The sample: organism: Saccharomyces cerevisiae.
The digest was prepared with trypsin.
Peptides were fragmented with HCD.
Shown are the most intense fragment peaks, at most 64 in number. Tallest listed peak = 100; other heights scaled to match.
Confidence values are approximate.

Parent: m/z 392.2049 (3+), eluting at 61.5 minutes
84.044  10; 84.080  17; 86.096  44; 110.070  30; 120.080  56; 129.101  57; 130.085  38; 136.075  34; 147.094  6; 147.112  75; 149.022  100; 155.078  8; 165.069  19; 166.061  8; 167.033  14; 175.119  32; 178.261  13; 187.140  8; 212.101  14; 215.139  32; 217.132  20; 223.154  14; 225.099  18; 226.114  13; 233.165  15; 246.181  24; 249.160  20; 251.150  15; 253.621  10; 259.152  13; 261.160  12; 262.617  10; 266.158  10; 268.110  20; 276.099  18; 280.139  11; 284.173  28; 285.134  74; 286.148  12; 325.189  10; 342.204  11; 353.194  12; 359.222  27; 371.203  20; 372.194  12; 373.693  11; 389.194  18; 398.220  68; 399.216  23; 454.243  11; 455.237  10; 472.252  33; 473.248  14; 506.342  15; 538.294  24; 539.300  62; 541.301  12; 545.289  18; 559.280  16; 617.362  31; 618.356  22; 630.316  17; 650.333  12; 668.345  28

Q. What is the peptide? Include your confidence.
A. FHIFASTSHK (prob. 99%)

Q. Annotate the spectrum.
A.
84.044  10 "unassigned"; 84.080  17 "immonium K-NH3"; 86.096  44 "immonium L/I"; 110.070  30 "immonium H"; 120.080  56 "immonium F"; 129.101  57 "y1-H2O"; 130.085  38 "y1-NH3"; 136.075  34 "unassigned"; 147.094  6 "unassigned"; 147.112  75 "y1"; 149.022  100 "unassigned"; 155.078  8 "unassigned"; 165.069  19 "unassigned"; 166.061  8 "unassigned"; 167.033  14 "unassigned"; 175.119  32 "unassigned"; 178.261  13 "unassigned"; 187.140  8 "unassigned"; 212.101  14 "unassigned"; 215.139  32 "unassigned"; 217.132  20 "unassigned"; 223.154  14 "unassigned"; 225.099  18 "unassigned"; 226.114  13 "unassigned"; 233.165  15 "unassigned"; 246.181  24 "unassigned"; 249.160  20 "unassigned"; 251.150  15 "unassigned"; 253.621  10 "unassigned"; 259.152  13 "unassigned"; 261.160  12 "unassigned"; 262.617  10 "unassigned"; 266.158  10 "y2-H2O"; 268.110  20 "unassigned"; 276.099  18 "unassigned"; 280.139  11 "unassigned"; 284.173  28 "y2"; 285.134  74 "b2"; 286.148  12 "unassigned"; 325.189  10 "unassigned"; 342.204  11 "unassigned"; 353.194  12 "y3-H2O"; 359.222  27 "unassigned"; 371.203  20 "y3"; 372.194  12 "unassigned"; 373.693  11 "unassigned"; 389.194  18 "y7^2+"; 398.220  68 "b3"; 399.216  23 "unassigned"; 454.243  11 "y4-H2O"; 455.237  10 "unassigned"; 472.252  33 "y4"; 473.248  14 "unassigned"; 506.342  15 "unassigned"; 538.294  24 "unassigned"; 539.300  62 "unassigned"; 541.301  12 "unassigned"; 545.289  18 "b4"; 559.280  16 "y5"; 617.362  31 "unassigned"; 618.356  22 "unassigned"; 630.316  17 "y6"; 650.333  12 "unassigned"; 668.345  28 "unassigned"

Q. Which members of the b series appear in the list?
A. b2, b3 and b4.

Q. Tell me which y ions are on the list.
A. y1, y2, y3, y4, y5, y6 and y7.

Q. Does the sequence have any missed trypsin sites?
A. The peptide contains none.

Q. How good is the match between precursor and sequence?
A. Error in ppm: -0.2 (calculated m/z 392.2050).